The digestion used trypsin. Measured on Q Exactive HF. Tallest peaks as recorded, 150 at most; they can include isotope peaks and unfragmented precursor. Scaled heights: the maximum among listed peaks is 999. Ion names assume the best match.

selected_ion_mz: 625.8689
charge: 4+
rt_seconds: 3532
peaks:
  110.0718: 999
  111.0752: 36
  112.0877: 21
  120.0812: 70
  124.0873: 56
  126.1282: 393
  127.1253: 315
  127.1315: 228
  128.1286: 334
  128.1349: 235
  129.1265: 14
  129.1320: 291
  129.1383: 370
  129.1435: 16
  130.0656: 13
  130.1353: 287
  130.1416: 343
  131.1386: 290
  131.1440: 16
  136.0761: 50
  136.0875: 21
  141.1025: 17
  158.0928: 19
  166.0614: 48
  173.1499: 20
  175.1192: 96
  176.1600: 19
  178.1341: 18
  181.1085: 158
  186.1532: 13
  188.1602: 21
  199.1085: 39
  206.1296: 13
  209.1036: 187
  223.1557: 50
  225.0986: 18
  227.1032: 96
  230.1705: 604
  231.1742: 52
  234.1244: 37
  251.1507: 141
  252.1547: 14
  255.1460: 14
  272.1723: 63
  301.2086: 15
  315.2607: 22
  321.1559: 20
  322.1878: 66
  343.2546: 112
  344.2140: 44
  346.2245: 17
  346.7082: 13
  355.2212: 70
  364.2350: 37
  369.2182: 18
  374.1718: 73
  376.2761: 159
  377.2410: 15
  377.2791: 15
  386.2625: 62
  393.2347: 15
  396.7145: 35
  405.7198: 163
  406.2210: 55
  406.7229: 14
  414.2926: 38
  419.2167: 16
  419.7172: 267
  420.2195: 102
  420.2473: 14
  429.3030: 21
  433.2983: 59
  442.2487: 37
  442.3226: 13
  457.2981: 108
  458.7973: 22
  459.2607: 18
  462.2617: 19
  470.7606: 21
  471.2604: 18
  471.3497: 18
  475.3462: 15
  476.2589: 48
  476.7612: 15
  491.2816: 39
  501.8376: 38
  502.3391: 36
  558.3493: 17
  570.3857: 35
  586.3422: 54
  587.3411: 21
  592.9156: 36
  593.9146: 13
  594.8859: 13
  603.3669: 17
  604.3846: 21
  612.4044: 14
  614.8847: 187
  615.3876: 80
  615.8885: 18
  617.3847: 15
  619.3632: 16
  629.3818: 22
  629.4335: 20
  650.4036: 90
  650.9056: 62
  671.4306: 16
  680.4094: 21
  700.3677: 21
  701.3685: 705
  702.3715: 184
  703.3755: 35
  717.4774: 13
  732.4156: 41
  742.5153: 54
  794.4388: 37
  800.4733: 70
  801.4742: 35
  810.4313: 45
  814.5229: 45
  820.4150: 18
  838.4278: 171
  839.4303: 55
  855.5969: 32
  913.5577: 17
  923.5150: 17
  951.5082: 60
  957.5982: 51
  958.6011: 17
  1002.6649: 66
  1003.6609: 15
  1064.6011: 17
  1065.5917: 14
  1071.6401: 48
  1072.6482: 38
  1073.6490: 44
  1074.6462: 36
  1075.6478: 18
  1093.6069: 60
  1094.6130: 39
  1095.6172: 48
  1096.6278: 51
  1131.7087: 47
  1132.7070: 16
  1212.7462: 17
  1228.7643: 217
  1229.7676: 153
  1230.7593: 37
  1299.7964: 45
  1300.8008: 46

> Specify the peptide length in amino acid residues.
17 amino acid residues.

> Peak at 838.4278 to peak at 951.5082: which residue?
The residue mass of leucine or isoleucine (L/I) is 113.0841, which matches the gap of 113.0804.

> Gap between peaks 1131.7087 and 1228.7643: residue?
Here the gap is 97.0556, a match for proline (P) with its residue mass of 97.0528.

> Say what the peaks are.
* 110.0718 = imm. H
* 111.0752 = imm. H M+1
* 112.0877 = imm. R-NH3
* 120.0812 = imm. F
* 126.1282 = reporter ion
* 127.1253 = reporter ion
* 127.1315 = reporter ion
* 128.1286 = reporter ion
* 128.1349 = reporter ion
* 129.1265 = reporter ion
* 129.1320 = reporter ion
* 129.1383 = reporter ion
* 129.1435 = reporter ion
* 130.1353 = reporter ion
* 130.1416 = reporter ion
* 131.1386 = reporter ion
* 131.1440 = reporter ion
* 158.0928 = y1-NH3
* 175.1192 = y1
* 181.1085 = internal-HA-CO
* 199.1085 = internal-PE-CO
* 209.1036 = internal-HA
* 223.1557 = internal-HL-CO
* 227.1032 = internal-PE
* 230.1705 = tag ion
* 231.1742 = tag ion M+1
* 251.1507 = internal-HL
* 252.1547 = internal-HL M+1
* 255.1460 = y2-NH3
* 272.1723 = y2
* 315.2607 = a1
* 322.1878 = internal-LHA
* 343.2546 = b1
* 364.2350 = internal-HLL
* 374.1718 = internal-PEF
* 419.7172 = b5^2
* 420.2195 = b5^2 M+1
* 429.3030 = a2
* 457.2981 = b2
* 471.3497 = internal-IK(+229.16)
* 476.2589 = b6^2
* 476.7612 = b6^2 M+1
* 501.8376 = y6^2
* 502.3391 = y6^2 M+1
* 558.3493 = a3
* 586.3422 = b3
* 587.3411 = b3 M+1
* 612.4044 = y3-NH3
* 614.8847 = y8^2
* 615.3876 = y8^2 M+1
* 615.8885 = y8^2 M+2
* 629.4335 = y3
* 650.4036 = y9^2
* 650.9056 = y9^2 M+1
* 701.3685 = b4
* 702.3715 = b4 M+1
* 703.3755 = b4 M+2
* 742.5153 = y4
* 810.4313 = a5
* 820.4150 = b5-H2O
* 838.4278 = b5
* 839.4303 = b5 M+1
* 855.5969 = y5
* 923.5150 = a6
* 951.5082 = b6
* 957.5982 = internal-PEFIIK(+229.16)
* 958.6011 = internal-PEFIIK(+229.16) M+1
* 1002.6649 = y6
* 1003.6609 = y6 M+1
* 1064.6011 = b7
* 1131.7087 = y7
* 1132.7070 = y7 M+1
* 1228.7643 = y8
* 1229.7676 = y8 M+1
* 1299.7964 = y9
* 1300.8008 = y9 M+1

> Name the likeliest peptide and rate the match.
(+229.16)-LNEDHLLHAPEFIIK(+229.16)PR - 99%

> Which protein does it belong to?
Myomesin-1 (Myom1, Q62234), residues 249 to 265.

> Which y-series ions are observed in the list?
y1, y2, y3, y4, y5, y6, y7, y8 and y9.